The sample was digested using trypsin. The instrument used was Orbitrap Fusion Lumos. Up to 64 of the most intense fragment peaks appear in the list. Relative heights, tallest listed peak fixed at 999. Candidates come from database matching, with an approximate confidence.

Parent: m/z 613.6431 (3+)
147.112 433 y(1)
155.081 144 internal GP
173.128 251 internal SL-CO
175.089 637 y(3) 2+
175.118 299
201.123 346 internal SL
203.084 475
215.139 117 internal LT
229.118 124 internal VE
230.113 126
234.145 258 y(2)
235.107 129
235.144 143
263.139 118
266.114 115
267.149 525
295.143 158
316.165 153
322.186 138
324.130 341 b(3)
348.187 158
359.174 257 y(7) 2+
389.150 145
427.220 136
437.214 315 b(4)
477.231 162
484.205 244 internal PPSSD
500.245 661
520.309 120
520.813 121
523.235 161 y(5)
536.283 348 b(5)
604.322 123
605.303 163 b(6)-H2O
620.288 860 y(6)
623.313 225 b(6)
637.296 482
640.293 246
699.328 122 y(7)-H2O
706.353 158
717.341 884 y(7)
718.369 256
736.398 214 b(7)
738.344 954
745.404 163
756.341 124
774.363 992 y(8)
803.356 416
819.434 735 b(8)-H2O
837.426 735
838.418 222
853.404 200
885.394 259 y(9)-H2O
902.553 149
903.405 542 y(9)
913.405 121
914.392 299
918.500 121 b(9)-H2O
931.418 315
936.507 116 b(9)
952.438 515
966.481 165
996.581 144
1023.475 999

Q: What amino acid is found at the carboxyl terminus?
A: Lysine, symbol K.

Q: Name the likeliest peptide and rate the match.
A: GEHLVSLTVEGPPSSDSK
Confidence: very strong, 99%
Not ruled out: n/a

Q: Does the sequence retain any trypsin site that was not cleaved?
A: It has none.